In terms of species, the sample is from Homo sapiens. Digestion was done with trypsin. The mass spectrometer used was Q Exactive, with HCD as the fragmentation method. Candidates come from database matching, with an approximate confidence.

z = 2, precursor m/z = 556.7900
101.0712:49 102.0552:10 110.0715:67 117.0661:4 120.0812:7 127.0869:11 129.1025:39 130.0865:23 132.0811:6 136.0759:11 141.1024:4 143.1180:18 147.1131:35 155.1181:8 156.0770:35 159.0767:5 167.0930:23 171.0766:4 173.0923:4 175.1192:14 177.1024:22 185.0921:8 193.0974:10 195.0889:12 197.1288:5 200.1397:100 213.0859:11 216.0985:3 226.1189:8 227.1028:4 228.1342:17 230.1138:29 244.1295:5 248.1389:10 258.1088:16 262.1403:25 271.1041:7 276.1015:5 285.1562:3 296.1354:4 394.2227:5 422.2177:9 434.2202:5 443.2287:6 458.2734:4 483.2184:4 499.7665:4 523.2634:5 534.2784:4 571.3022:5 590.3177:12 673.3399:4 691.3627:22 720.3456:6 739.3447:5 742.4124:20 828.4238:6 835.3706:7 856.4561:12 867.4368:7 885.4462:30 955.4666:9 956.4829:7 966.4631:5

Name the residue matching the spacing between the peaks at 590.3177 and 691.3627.
The gap equals 101.0450 and corresponds to threonine (T), which has a residue mass of 101.0477.

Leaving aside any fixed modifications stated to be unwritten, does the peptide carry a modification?
Yes, it has carbamidomethylation on the N-terminus.

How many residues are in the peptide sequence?
Peptide length = 11 residues.

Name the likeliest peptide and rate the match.
* (cam)-GLGHTGGTLDK 85%

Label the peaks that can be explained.
200.1397: a2, 110.0715: imm H, 129.1025: y1-H2O, 147.1131: y1, 885.4462: y9, 262.1403: y2, 167.0930: int(GH-CO), 130.0865: y1-NH3, 691.3627: y7, 228.1342: b2, 195.0889: int(GH), 590.3177: y6, 422.2177: b4, 867.4368: y9-H2O, 828.4238: y8, 443.2287: y9 2+, 720.3456: b8-H2O, 394.2227: a4, 244.1295: y2-H2O, 159.0767: int(TG), 966.4631: b10, 434.2202: y9-H2O 2+, 523.2634: b5, 499.7665: y10 2+, 296.1354: int(GHT), 285.1562: b3, 216.0985: int(TGG)